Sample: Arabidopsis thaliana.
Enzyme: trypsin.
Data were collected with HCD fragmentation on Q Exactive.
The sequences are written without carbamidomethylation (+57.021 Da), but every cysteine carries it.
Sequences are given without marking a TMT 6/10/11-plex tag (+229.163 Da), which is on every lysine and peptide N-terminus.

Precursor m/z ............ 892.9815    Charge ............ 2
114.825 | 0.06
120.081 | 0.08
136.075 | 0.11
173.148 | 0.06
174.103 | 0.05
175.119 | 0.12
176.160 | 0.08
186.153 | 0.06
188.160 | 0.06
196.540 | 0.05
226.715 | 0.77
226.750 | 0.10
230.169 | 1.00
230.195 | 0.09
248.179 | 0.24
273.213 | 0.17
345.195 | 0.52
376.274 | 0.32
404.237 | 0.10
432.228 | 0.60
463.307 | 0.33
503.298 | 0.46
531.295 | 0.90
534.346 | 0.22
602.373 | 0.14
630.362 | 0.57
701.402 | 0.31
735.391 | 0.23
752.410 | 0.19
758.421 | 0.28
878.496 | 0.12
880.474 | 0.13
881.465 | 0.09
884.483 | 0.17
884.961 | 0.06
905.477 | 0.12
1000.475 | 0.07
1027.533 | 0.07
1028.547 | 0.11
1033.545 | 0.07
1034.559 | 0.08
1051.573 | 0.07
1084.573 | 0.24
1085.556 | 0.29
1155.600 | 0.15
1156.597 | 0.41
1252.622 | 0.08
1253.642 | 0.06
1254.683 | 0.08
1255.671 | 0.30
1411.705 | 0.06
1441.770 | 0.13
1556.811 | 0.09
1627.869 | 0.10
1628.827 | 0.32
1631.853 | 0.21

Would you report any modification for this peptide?
Yes. Mods: dioxidation on W9.

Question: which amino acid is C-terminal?
Lysine (K).

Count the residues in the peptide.
A total of 12 residues.

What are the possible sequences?
DSVVAGFQW[Dioxidation]ASK
Match probability: 90%

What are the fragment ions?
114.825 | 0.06 ?
120.081 | 0.08 imm F
136.075 | 0.11 ?
173.148 | 0.06 ?
174.103 | 0.05 ?
175.119 | 0.12 ?
176.160 | 0.08 ?
186.153 | 0.06 ?
188.160 | 0.06 ?
196.540 | 0.05 ?
226.715 | 0.77 ?
226.750 | 0.10 ?
230.169 | 1.00 intact tag
230.195 | 0.09 ?
248.179 | 0.24 ?
273.213 | 0.17 ?
345.195 | 0.52 b_1
376.274 | 0.32 y_1
404.237 | 0.10 a_2
432.228 | 0.60 b_2
463.307 | 0.33 y_2
503.298 | 0.46 a_3
531.295 | 0.90 b_3
534.346 | 0.22 y_3
602.373 | 0.14 a_4
630.362 | 0.57 b_4
701.402 | 0.31 b_5
735.391 | 0.23 y_4-NH3
752.410 | 0.19 y_4
758.421 | 0.28 b_6
878.496 | 0.12 ?
880.474 | 0.13 y_5
881.465 | 0.09 y_5 M+1
884.483 | 0.17 p-NH3^2
884.961 | 0.06 ?
905.477 | 0.12 b_7
1000.475 | 0.07 ?
1027.533 | 0.07 y_6
1028.547 | 0.11 ?
1033.545 | 0.07 b_8
1034.559 | 0.08 b_8 M+1
1051.573 | 0.07 ?
1084.573 | 0.24 y_7
1085.556 | 0.29 ?
1155.600 | 0.15 y_8
1156.597 | 0.41 ?
1252.622 | 0.08 ?
1253.642 | 0.06 ?
1254.683 | 0.08 y_9
1255.671 | 0.30 ?
1411.705 | 0.06 ?
1441.770 | 0.13 ?
1556.811 | 0.09 ?
1627.869 | 0.10 ?
1628.827 | 0.32 ?
1631.853 | 0.21 ?

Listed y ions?
y1, y2, y3, y4, y5, y6, y7, y8 and y9.

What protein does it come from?
Elongation factor 2 (LOS1, Q9ASR1), residues 662 to 673 (shared; other genes: 5).